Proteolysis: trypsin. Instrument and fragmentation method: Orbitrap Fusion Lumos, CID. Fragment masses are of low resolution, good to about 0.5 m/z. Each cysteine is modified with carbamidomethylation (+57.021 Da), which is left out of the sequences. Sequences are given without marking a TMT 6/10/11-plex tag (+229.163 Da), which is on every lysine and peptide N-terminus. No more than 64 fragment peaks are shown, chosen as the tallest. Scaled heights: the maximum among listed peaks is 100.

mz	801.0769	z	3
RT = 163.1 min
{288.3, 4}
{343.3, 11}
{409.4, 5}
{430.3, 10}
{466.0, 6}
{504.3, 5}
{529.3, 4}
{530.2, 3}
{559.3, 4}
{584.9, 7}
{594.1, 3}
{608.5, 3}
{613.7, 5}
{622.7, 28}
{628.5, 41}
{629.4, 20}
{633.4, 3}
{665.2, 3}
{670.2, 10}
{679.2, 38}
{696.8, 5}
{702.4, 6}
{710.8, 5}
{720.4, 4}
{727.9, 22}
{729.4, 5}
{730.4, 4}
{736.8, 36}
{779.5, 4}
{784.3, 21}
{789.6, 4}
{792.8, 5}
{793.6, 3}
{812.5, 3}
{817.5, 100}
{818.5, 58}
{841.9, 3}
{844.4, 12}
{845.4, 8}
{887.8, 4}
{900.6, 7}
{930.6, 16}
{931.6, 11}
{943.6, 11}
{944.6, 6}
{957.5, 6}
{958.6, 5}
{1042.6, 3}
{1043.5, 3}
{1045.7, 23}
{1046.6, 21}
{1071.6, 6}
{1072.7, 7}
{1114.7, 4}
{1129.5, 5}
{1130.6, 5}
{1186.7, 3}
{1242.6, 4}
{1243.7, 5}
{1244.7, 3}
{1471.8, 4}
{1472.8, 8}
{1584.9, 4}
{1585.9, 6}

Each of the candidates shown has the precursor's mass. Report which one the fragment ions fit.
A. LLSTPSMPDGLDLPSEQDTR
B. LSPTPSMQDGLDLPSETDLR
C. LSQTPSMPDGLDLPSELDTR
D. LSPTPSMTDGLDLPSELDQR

The answer is B. Matched b and y ions by option: 1 for A, 22 for B, 17 for C and 12 for D.

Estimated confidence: 0.99
What each peak is:
288.3 y(2)
504.3 y(4)
633.4 y(5)
720.4 y(6)
817.5 y(7)
409.4 y(7)++
930.6 y(8)
1045.7 y(9)
608.5 y(11)++
343.3 b(1)
430.3 b(2)
628.5 b(4)
812.5 b(6)
943.6 b(7)
1071.6 b(8)
1186.7 b(9)
1243.7 b(10)
622.7 b(10)++
679.2 b(11)++
1471.8 b(12)
736.8 b(12)++
1584.9 b(13)
702.4 y(6)-H2O
670.2 b(11)-H2O++
784.3 b(13)-H2O++
727.9 b(12)-H2O++ or b(12)-NH3++
629.4 b(4) iso1
818.5 y(7) iso1
931.6 y(8) iso1
944.6 b(7) iso1
1244.7 b(10) iso1